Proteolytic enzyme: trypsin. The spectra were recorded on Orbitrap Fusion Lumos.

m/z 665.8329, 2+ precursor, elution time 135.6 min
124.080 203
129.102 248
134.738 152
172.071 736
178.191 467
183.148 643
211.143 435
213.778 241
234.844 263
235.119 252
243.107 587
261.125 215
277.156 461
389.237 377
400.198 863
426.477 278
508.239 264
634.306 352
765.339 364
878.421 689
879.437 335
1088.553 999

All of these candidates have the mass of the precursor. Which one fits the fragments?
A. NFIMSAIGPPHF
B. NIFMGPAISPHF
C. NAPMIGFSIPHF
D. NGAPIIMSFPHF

Answer: D

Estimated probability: 99%
Peak assignments:
- 400.20: y3
- 634.31: y5
- 765.34: y6
- 878.42: y7
- 1088.55: y9
- 172.07: b2
- 243.11: b3
- 183.15: internal-PI-CO
- 211.14: internal-PI
- 235.12: internal-PH